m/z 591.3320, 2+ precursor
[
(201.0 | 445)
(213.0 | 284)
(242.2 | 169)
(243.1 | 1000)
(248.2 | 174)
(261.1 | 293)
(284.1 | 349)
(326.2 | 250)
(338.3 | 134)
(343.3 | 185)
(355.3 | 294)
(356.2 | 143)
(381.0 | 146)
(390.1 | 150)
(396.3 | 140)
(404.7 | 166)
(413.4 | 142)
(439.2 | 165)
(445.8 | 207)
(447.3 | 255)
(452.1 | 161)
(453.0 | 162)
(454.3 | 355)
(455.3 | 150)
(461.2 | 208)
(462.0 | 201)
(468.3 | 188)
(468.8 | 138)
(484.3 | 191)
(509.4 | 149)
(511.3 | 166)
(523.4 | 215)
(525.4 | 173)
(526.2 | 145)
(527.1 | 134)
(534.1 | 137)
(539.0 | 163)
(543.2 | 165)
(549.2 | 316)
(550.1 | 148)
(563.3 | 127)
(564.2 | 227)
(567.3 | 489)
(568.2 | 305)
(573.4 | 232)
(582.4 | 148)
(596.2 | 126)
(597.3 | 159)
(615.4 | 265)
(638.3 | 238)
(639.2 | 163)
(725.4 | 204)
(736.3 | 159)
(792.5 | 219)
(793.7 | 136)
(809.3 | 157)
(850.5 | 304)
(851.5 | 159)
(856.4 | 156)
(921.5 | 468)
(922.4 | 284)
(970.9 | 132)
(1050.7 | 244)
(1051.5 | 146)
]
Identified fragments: 261.1 is y2, 615.4 is y5, 856.4 is y7, 213.0 is b2, 326.2 is b3, 454.3 is b4, 567.3 is b5, 284.1 is b5^2, 850.5 is b7, 921.5 is b8, 1050.7 is b9, 243.1 is y2-H2O, 597.3 is y5-H2O, 549.2 is b5-H2O, 582.4 is p-H2O^2, 455.3 is b4 13C, 550.1 is b5-H2O 13C, 851.5 is b7 13C, 922.4 is b8 13C, 1051.5 is b9 13C
Plausible peptides:
1) DPLKLPWAEL | confident, 99%
Elemental formula: C57H88N12O15 | Theoretical neutral mass: 1180.6492 Da | Share of listed intensity explained: 43% | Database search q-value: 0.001 | Measured neutral mass: 1180.649 Da | Residues the ladder does not order: D1-P2, P6-W7

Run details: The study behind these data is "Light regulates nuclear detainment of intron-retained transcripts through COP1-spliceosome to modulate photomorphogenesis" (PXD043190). Organism of origin: Arabidopsis thaliana. Sample details: genotype: DCS5 overexpression (YFP tag); treatment: immunoprecipitation bait DCS5 (YFP tag). Proteolytic enzyme: trypsin. Instrument: Orbitrap Fusion, HCD. Fragment tolerance: 0.5 m/z.